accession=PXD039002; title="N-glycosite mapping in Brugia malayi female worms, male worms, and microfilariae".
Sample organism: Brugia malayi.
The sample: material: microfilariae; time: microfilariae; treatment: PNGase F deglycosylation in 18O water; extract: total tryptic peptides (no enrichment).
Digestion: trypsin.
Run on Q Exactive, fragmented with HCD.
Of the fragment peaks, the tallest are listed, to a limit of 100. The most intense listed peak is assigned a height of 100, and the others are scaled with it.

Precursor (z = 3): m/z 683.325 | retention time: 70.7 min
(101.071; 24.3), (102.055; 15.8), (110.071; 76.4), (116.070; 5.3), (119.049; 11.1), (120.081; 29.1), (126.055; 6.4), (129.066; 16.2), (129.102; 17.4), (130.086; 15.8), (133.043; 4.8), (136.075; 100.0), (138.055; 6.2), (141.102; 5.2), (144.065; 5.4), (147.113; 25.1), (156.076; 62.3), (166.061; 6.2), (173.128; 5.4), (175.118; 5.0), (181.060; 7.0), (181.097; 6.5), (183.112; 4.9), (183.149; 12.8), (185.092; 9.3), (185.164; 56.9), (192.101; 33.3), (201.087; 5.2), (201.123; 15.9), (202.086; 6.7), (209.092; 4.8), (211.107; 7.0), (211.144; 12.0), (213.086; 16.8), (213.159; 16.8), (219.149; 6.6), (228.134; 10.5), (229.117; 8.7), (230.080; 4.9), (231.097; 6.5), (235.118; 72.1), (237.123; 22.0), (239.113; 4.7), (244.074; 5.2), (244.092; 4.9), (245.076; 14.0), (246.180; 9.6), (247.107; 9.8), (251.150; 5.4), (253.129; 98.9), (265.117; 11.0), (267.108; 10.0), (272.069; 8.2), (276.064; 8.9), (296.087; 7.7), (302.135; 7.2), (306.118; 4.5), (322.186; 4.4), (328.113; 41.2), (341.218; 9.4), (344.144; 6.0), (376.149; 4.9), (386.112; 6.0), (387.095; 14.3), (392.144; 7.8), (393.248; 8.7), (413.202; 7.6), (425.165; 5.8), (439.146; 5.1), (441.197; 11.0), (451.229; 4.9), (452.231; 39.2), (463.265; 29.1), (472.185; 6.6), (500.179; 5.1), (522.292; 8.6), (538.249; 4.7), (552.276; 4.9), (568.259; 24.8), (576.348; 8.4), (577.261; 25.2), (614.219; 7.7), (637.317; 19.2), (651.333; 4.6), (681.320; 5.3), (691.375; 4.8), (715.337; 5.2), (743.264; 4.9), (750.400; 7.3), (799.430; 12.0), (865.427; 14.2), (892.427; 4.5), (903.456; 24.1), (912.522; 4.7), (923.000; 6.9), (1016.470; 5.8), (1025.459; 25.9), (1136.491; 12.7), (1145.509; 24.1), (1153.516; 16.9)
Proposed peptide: YTEALHETAEPDDLPLPH
Conf.: 99%
Bond coverage: 10 of 17; Neutral mass: 2046.953 Da; Termini: one end was not made by the enzyme; Residues whose order the peaks leave open: Y1-T2, E3-H6, E7-T8, P11-D12, P15-L16
Matched peaks: 102.055 (imm(E)); 110.071 (imm(H)); 136.075 (imm(Y)); 156.076 (y(1)); 235.118 (y(2)-H2O); 237.123 (a(2)); 247.107 (b(2)-H2O); 253.129 (y(2)); 265.117 (b(2)); 302.135 (internal-TEA); 322.186 (internal-ALH); 328.113 (internal-PDD); 344.144 (internal-DDL); 376.149 (b(3)-H2O); 441.197 (internal-PDDL); 451.229 (internal-EALH); 452.231 (y(8)++); 463.265 (y(4)); 538.249 (internal-PDDLP); 552.276 (y(10)++); 576.348 (y(5)); 651.333 (internal-PDDLPL); 691.375 (y(6)); 715.337 (b(6)); 892.427 (y(16)++); 903.456 (y(8)); 1016.470 (b(9)); 1145.509 (b(10))